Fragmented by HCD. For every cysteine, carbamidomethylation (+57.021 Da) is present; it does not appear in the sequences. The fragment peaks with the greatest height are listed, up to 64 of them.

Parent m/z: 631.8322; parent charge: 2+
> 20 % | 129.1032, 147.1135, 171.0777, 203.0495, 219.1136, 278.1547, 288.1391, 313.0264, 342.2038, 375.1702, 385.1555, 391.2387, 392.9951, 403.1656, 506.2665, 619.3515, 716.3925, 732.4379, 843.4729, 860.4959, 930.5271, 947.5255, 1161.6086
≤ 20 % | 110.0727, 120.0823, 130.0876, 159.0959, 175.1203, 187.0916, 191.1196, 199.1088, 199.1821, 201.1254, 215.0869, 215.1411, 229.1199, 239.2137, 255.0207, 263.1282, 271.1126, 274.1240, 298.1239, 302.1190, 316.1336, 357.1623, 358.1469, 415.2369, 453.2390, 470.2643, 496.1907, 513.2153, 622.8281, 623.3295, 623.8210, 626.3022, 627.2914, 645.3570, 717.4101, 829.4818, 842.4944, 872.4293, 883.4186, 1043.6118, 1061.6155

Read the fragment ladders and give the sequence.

The precursor at m/z 631.8322, charge 2+, has a neutral mass of 1261.650 Da.

y series read C-terminus first; origin at water plus a proton (19.018):
y1 147.1135: +128.0957 = K
y2 278.1547: +131.0412 = M
y3 391.2387: +113.0840 = L/I
y4 506.2665: +115.0278 = D
y5 619.3515: +113.0850 = L/I
y6 732.4379: +113.0864 = L/I
y7 860.4959: +128.0580 = Q
y8 947.5255: +87.0296 = S
Interval from the last y ion to the full peptide (MH+): 315.13 = a gap that may be E + W (this step gives no order)

b ladder (N-terminus first), start = proton (1.007):
b? 203.0495: +202.0422 = a gap that may be D + S (this step gives no order)
b? 316.1336: +113.0841 = L/I
b? 403.1656: +87.0320 = S
b? 872.4293: +469.2637 = a gap (residues unknown)
From the last b ion to the whole peptide (MH+, less water): 372.22 = a gap (residues unknown)

The steps fix [202.0422]LSQLLDLMK, where a mass stands for residues that they leave open. Read L as L or I.

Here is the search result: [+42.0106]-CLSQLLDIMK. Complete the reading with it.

202.0422 Da is [+42.0106]-C[+57.0215], whose residues add up to 202.041.
Calculated mass 1261.641 Da; observed 1261.650 Da.

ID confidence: secure, 99%
Fragment matches:
129.1032	y1-H2O+
130.0876	y1-NH3+
147.1135	y1+
201.1254	int LS
203.0495	b1+
229.1199	int LD
278.1547	y2+
288.1391	a2+
298.1239	b2-H2O+
316.1336	b2+
342.2038	int LLD
375.1702	a3+
385.1555	b3-H2O+
391.2387	y3+
403.1656	b3+
470.2643	int QLLD
506.2665	y4+
513.2153	b4-H2O+
619.3515	y5+
622.8281	parent-H2O++
626.3022	b5-H2O+
732.4379	y6+
843.4729	y7-NH3+
860.4959	y7+
872.4293	b7+
947.5255	y8+